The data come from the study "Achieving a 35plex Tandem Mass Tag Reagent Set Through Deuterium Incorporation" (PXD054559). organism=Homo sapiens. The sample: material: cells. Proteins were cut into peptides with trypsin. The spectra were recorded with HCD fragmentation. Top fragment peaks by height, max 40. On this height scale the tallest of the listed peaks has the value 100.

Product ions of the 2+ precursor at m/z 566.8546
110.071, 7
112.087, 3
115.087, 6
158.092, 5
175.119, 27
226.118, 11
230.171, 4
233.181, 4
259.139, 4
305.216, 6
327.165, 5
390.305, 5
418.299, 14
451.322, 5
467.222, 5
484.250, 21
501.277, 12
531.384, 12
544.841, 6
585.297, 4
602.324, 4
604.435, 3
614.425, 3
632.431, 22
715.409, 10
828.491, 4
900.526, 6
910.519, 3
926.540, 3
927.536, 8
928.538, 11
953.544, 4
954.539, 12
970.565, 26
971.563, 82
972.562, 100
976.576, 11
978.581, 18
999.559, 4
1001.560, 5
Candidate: (tmtpro)-LLTPQTR, probable, 95%
Mods: a TMTpro tag on the N-terminus | Chemical formula: C44[13C]7H90N12[15N]2O14 | Error: +0.9 ppm | Explained intensity: 32% | Bond coverage: 4 of 6 | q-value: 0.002 | Species: Homo sapiens | Residues whose order the peaks leave open: P4-T6
Identified fragments: 175.12 y1 | 501.28 y4 | 602.32 y5 | 715.41 y6 | 418.30 b1 | 531.38 b2 | 632.43 b3 | 158.09 y1-NH3 | 259.14 y2-NH3 | 484.25 y4-NH3 | 585.30 y5-NH3 | 614.43 b3-H2O | 390.31 a1 | 604.44 a3 | 327.17 internal TPQ | 112.09 immonium R-NH3 | 305.22 tag ion